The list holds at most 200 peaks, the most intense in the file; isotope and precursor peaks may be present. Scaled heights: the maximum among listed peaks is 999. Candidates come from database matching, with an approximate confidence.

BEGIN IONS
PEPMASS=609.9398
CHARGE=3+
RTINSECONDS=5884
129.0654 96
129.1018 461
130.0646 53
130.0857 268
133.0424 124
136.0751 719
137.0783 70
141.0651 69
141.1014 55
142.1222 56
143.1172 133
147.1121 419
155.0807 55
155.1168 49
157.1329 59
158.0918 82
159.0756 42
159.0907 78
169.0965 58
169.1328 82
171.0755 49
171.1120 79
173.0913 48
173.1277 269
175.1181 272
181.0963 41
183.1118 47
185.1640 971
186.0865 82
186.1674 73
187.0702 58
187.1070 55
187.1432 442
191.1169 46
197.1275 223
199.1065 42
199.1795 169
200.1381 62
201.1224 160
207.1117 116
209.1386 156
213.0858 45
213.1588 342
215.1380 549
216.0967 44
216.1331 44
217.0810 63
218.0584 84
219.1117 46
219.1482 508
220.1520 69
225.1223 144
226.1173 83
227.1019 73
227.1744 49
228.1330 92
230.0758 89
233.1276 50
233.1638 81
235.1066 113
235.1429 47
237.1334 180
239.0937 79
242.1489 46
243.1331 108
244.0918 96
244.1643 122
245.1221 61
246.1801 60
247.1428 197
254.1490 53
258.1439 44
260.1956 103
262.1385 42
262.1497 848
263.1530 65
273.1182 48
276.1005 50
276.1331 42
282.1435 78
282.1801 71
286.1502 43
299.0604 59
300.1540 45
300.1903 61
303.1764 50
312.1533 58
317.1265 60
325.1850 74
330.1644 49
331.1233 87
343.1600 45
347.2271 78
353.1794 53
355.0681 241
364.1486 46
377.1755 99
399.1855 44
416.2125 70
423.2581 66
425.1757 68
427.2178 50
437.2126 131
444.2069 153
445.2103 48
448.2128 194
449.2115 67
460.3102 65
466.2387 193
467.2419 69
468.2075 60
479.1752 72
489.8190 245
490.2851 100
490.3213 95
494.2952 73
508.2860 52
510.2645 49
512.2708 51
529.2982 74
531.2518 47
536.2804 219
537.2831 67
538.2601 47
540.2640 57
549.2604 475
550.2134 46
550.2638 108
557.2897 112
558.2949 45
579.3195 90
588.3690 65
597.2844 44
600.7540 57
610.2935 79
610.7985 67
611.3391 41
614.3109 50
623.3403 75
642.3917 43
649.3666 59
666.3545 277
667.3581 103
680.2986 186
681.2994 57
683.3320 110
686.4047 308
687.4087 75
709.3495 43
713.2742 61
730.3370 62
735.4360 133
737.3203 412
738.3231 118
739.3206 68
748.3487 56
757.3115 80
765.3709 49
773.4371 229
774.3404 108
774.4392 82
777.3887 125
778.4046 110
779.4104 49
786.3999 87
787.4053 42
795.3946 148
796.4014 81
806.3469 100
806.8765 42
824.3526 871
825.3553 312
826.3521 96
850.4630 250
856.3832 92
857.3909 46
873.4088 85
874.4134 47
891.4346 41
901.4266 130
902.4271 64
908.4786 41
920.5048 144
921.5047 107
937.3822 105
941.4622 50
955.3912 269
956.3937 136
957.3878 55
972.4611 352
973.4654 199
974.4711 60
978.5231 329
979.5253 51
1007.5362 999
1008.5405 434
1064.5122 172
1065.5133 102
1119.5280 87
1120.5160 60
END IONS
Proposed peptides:
1) ITDNIGC[+57.0215]VMSGMTADSR (confidence 99%)
Modifications: carbamidomethylation on C7; Precursor mass error: +0.8 ppm; Explained intensity: 31%; Cleavages seen: 15 of 16; Protein match: Proteasome subunit alpha type (LOC115573545, A0A671VIW7); Location: 72-88; Observed mass: 1826.798 Da
Fragment assignments: [(175.1181, "y1"), (262.1497, "y2"), (377.1755, "y3"), (448.2128, "y4"), (549.2604, "y5"), (680.2986, "y6"), (737.3203, "y7"), (824.3526, "y8"), (955.3912, "y9"), (215.1380, "b2"), (330.1644, "b3"), (444.2069, "b4"), (557.2897, "b5"), (614.3109, "b6"), (774.3404, "b7"), (873.4088, "b8"), (158.0918, "y1-NH3"), (245.1221, "y2-NH3"), (216.0967, "y4-NH3++"), (531.2518, "y5-H2O"), (806.3469, "y8-H2O"), (937.3822, "y9-H2O"), (197.1275, "b2-H2O"), (312.1533, "b3-H2O"), (540.2640, "b5-NH3"), (597.2844, "b6-NH3"), (757.3115, "b7-NH3"), (856.3832, "b8-NH3"), (187.1432, "a2"), (416.2125, "a4"), (529.2982, "a5"), (276.1005, "MSG internal"), (317.1265, "GC[+57.0215]V internal"), (331.1233, "TDN internal"), (343.1600, "DNI internal"), (133.0424, "immonium C(cam)"), (263.1530, "y2 M+1"), (445.2103, "b4 M+1"), (449.2115, "y4 M+1"), (550.2638, "y5 M+1"), (558.2949, "b5 M+1"), (681.2994, "y6 M+1"), (738.3231, "y7 M+1"), (739.3206, "y7 M+2"), (825.3553, "y8 M+1"), (826.3521, "y8 M+2"), (857.3909, "b8-NH3 M+1"), (874.4134, "b8 M+1"), (956.3937, "y9 M+1")]
Probable co-eluting peptide: VISFSPVTELK (2+, m/z 610.35): y1 147.1121, b2 213.1588, y2 260.1956, b3 300.1903, y4 490.2851, y6 686.4047, y7 773.4371, y8 920.5048, y9 1007.5362

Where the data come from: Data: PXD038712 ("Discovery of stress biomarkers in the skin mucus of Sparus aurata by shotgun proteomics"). Species of origin: Sparus aurata. Experimental condition: material: skin mucus; treatment: hypoxia. The proteins had been digested by trypsin. Spectrometer: Q Exactive.